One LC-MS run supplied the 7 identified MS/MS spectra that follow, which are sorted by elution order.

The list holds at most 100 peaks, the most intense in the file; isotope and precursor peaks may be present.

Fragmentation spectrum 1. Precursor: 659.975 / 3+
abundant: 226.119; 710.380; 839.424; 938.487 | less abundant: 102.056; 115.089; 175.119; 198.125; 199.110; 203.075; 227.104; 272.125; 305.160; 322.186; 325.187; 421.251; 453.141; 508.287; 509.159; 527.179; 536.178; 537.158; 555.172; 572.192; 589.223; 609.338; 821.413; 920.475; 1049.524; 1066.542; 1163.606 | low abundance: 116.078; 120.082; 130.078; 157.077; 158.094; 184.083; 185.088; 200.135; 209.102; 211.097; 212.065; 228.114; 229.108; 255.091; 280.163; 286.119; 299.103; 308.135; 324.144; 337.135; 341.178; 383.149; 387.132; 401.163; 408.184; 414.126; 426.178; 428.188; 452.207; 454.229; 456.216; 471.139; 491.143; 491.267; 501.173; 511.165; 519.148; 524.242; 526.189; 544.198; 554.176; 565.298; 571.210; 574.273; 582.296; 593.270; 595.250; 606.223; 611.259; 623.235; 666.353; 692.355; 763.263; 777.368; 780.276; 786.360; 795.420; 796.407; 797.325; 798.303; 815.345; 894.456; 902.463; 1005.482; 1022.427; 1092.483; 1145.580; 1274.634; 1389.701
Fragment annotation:
* 175.119 = y1 +R
* 322.186 = y2 +F
* 421.251 = y3 +V
* 508.287 = y4 +S
* 609.338 = y5 +T
* 710.380 = y6 +T
* 839.424 = y7 +E
* 938.487 = y8 +V
* 1066.542 = y9 +Q
* 1163.606 = y10 +P
* 582.296 = y10(2+)
* 1389.701 = y12 +PE
* 589.223 = b6
* 158.094 = y1-NH3
* 305.160 = y2-NH3
* 491.267 = y4-NH3
* 821.413 = y7-H2O
* 920.475 = y8-H2O
* 1049.524 = y9-NH3
* 1145.580 = y10-H2O
* 1274.634 = y11-H2O
* 299.103 = b3-H2O
* 414.126 = b4-NH3
* 471.139 = b5-NH3
* 571.210 = b6-H2O
* 572.192 = b6-NH3
* 1022.427 = b10-H2O
* 198.125 = internal PQ-CO
* 226.119 = internal PQ
* 227.104 = internal PE
* 325.187 = internal PQV
* 454.229 = internal EPQV
* 102.056 = imm(E)
* 120.082 = imm(F)
Proposed peptides:
1) SDNNGTPEPQVETTSVFR | 99%
Mods: none
Chemical formula: C82H128N24O33
Explained intensity: 60%
Cleavages seen: 11 of 17

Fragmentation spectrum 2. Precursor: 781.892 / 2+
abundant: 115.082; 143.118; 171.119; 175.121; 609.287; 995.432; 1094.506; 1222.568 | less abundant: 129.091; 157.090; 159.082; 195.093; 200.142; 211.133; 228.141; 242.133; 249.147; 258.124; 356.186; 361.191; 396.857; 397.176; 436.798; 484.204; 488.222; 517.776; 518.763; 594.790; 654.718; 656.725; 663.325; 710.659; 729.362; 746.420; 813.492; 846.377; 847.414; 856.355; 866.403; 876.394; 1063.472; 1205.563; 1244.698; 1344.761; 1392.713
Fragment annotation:
* 175.121 = y1 +R
* 609.287 = y5
* 866.403 = y7 +QE
* 995.432 = y8 +E
* 1094.506 = y9 +V
* 1222.568 = y10 +Q
* 1205.563 = y10-NH3
* 143.118 = a2
* 200.142 = a3
Proposed peptides:
1) AVGLQVEQETFADR | 90%
Mods: none
Chemical formula: C67H107N19O24
Explained intensity: 35%
Cleavages seen: 6 of 13

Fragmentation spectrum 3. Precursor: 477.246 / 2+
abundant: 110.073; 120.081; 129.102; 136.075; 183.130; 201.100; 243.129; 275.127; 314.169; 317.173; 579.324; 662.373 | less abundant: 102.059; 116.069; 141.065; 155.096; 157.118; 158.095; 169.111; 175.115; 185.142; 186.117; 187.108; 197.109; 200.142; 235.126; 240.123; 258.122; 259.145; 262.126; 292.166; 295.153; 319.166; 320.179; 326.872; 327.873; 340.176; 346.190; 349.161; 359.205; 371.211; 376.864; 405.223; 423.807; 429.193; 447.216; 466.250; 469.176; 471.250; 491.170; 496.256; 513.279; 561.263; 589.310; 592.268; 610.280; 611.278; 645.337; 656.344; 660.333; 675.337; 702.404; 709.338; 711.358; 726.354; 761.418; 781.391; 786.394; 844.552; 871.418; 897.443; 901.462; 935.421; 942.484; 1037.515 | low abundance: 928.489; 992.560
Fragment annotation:
* 319.166 = y3 +SGR
* 466.250 = y4 +F
* 579.324 = y5 +L
* 726.354 = y6 +M[+15.9949]
* 158.095 = y1-NH3
* 709.338 = y6-NH3
* 200.142 = a2
* 120.081 = imm(F)
Proposed peptides:
1) NLM[+15.9949]LFSGR | 90%
Mods: oxidation on M3
Chemical formula: C41H68N12O12S
Explained intensity: 15%
Cleavages seen: 4 of 7

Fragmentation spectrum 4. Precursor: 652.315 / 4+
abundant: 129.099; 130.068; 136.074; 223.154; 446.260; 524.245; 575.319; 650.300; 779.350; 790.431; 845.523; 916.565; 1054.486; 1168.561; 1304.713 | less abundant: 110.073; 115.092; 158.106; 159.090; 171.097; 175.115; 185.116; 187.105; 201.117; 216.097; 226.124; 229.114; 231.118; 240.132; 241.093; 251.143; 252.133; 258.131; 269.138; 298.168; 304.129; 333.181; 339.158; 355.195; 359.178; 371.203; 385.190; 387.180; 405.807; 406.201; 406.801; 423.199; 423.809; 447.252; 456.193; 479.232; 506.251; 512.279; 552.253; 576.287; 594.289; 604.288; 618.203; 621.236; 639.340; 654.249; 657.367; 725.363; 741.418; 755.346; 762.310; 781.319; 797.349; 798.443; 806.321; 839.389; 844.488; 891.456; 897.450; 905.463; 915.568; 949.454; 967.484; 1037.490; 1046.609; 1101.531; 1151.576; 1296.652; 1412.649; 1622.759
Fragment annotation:
* 333.181 = y3 +SAR
* 575.319 = y5 +EI
* 891.456 = y8 +TSQ
* 1168.561 = y10 +NY
* 1296.652 = y11 +K
* 905.463 = y16(2+)
* 524.245 = b5
* 797.349 = b7 +WS
* 1037.490 = y9-NH3
* 755.346 = y13-NH3(2+)
* 1622.759 = y14-NH3
* 779.350 = b7-H2O
* 949.454 = b9-H2O
* 223.154 = a2
* 110.073 = imm(H)
* 136.074 = imm(Y)
* 159.090 = imm(W)
Proposed peptides:
1) HIGTDWSVAIDDKNYTSQEISAR | 90%
Mods: none
Chemical formula: C112H172N32O40
Explained intensity: 27%
Cleavages seen: 7 of 22

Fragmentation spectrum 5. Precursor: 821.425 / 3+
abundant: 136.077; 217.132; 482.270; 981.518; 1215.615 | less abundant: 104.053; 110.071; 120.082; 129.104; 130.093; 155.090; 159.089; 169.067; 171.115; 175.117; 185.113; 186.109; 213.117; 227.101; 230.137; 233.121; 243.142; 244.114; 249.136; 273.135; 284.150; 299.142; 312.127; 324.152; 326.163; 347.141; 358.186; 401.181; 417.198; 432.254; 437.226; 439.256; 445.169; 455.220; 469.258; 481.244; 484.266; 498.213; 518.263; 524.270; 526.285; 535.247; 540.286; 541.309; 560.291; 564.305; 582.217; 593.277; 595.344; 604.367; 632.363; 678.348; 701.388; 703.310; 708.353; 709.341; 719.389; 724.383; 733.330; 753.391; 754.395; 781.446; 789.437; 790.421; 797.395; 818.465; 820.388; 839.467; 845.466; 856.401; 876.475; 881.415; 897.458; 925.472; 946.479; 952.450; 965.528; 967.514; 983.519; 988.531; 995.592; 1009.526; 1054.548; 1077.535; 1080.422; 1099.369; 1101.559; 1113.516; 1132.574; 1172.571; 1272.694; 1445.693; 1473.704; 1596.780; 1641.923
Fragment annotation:
* 604.367 = y6
* 789.437 = y8 +NA
* 876.475 = y9 +S
* 482.270 = b4
* 595.344 = b5 +L
* 781.446 = b6 +W
* 1009.526 = b9 +GNG
* 1172.571 = b10 +Y
* 1473.704 = b13 +ATE
* 1101.559 = y11-NH3
* 1272.694 = y13-H2O
* 925.472 = y18-H2O(2+)
* 175.117 = b3-H2O(2+)
* 233.121 = b4-NH3(2+)
* 981.518 = a9
* 136.077 = imm(Y)
* 159.089 = imm(W)
Proposed peptides:
1) LRPDLWGNGYATEISNAATLATK | 90%
Mods: none
Chemical formula: C109H172N30O35
Explained intensity: 24%
Cleavages seen: 9 of 22

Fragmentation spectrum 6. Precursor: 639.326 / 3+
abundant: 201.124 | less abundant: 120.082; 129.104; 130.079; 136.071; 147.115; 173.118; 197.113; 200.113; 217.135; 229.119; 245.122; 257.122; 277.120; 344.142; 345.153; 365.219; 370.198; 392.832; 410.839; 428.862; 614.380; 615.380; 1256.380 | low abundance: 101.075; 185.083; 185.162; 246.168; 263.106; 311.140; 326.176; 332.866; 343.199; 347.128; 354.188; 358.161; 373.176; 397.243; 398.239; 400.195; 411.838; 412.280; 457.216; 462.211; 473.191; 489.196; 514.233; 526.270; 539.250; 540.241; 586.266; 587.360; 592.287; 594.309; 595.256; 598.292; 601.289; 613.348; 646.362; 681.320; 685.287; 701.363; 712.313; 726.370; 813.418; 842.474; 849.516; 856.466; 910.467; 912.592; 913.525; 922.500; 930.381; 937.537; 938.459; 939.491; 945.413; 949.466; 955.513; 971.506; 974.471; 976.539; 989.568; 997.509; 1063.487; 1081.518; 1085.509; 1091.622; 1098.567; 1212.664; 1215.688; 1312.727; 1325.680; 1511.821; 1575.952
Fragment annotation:
* 147.115 = y1 +K
* 615.380 = y6
* 1215.688 = y11
* 229.119 = b2 +DI
* 344.142 = b3 +D
* 586.266 = b5 +LE
* 945.413 = b8 +DPF
* 201.124 = a2
* 257.122 = internal GAQ
* 358.161 = internal DLE
* 489.196 = internal EDPF
* 120.082 = imm(F)
Proposed peptides:
1) DIDLEDPFENLGAQLVK | 90%
Mods: none
Chemical formula: C85H134N20O30
Explained intensity: 30%
Cleavages seen: 7 of 16

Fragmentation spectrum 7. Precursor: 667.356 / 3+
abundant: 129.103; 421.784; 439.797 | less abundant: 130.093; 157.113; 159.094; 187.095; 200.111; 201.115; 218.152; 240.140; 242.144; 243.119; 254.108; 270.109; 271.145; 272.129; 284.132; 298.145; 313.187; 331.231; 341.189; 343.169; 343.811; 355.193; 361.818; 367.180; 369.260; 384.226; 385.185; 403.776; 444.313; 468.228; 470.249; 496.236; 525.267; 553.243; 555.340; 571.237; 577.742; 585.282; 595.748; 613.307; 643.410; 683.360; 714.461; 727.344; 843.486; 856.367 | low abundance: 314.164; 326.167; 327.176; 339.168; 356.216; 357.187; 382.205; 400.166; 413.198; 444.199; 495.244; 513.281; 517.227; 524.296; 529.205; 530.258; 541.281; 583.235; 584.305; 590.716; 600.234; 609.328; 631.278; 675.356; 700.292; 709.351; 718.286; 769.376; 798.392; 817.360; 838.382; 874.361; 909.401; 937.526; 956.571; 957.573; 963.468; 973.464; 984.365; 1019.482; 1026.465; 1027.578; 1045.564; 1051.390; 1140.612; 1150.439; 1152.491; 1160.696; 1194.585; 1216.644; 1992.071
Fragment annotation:
* 218.152 = y2 +AK
* 331.231 = y3 +L
* 444.313 = y4 +L
* 643.410 = y6 +AQ
* 714.461 = y7 +A
* 843.486 = y8 +E
* 956.571 = y9 +L
* 272.129 = b3 +GVD
* 444.199 = b5 +AT
* 874.361 = b9
* 973.464 = b10 +V
* 555.340 = y5-NH3
* 254.108 = b3-H2O
* 856.367 = b9-H2O
* 1026.465 = b11-H2O
* 129.103 = a2
* 313.187 = internal AQL
Proposed peptides:
1) GVDATDSVEVALEAAQLLAK | 90%
Mods: none
Chemical formula: C86H146N22O32
Explained intensity: 23%
Cleavages seen: 11 of 19

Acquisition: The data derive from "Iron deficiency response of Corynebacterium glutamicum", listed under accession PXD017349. Species: Corynebacterium glutamicum ATCC 13032. The sample: strain: ATCC 13032; genotype: wild type; material: cells; medium: glucose minimal medium; time: late exponential phase; treatment: regular iron; dose: 36 µM iron. The digestion used trypsin. Instrument: TripleTOF 6600.